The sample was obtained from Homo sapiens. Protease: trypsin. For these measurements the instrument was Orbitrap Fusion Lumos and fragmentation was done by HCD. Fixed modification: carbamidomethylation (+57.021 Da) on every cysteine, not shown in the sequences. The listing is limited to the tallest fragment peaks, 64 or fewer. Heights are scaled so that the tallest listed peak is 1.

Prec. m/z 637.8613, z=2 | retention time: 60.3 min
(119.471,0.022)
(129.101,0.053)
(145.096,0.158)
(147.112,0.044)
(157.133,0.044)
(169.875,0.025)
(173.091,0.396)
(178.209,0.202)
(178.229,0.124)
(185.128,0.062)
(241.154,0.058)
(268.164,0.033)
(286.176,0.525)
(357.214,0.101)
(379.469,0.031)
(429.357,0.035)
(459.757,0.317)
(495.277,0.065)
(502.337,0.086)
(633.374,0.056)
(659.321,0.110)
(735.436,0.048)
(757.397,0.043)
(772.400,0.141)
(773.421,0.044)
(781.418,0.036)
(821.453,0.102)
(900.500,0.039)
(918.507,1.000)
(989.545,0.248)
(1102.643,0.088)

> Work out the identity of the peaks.
147.112 [y1 +K], 502.337 [y3 +K[+114.0429]I], 633.374 [y4 +M], 821.453 [y6 +ST], 918.507 [y7 +P], 459.757 [y7^2], 989.545 [y8 +A], 495.277 [y8^2], 1102.643 [y9 +L], 173.091 [b2 +TA], 286.176 [b3 +L], 357.214 [b4 +A], 129.101 [y1-H2O], 900.500 [y7-H2O], 268.164 [b3-H2O], 145.096 [a2], 157.133 [internal-AL-CO], 185.128 [internal-AL], 659.321 [internal-PSTMK[+114.0429]], 772.400 [internal-PSTMK[+114.0429]I]

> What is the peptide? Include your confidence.
TALAPSTMK[+114.0429]IK (prob. 99%)

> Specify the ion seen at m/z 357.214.
mz=357.214; ion=b4; description=the first 4 residues (TALA), charge 1+